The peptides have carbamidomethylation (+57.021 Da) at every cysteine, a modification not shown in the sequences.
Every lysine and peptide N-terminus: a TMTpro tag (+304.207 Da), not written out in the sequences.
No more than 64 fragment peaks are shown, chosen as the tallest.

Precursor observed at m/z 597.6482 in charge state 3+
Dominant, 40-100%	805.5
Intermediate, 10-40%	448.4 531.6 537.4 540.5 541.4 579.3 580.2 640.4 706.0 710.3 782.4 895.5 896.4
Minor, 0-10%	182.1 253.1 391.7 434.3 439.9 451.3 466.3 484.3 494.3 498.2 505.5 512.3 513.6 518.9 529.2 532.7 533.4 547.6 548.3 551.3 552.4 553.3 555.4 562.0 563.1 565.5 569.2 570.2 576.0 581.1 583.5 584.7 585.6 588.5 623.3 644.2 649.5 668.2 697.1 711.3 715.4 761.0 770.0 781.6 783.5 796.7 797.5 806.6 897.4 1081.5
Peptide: SYLNIWSELQAY, probability 99%
Modifications: only the fixed ones
Calculated monoisotopic mass: 1789.9211 Da
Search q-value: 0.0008
Protein match: Adenylyl cyclase-associated protein 2 (CAP2, P40123)
Observed mass: 1789.923 Da
Stretches of unproven order: S1-Y2, L3-N4
Fragment ions:
805.5,b11^2
706.0,b9^2
896.4,y7
448.4,b5^2
541.4,b6^2
782.4,b4
640.4,b8-H2O^2 or a3
710.3,y6
895.5,b5
770.0,b10^2
897.4,y7 isotope
253.1,y2
783.5,b4 isotope
555.4,b2
182.1,y1
494.3,y4
1081.5,b6
711.3,y6 isotope
623.3,y5

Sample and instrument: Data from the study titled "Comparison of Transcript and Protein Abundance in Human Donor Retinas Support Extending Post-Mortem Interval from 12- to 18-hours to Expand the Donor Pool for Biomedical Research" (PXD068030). Material from Homo sapiens was analysed. Conditions of this sample: material: retina (macular punch inferior to fovea); mixed in multiplex: post-mortem interval 12 h and 18 h, 7 donors; fraction: high pH fraction 30% acetonitrile. Digested with trypsin. Fragmentation: CID; instrument: Orbitrap Eclipse. Fragment m/z values are accurate only to about 0.5.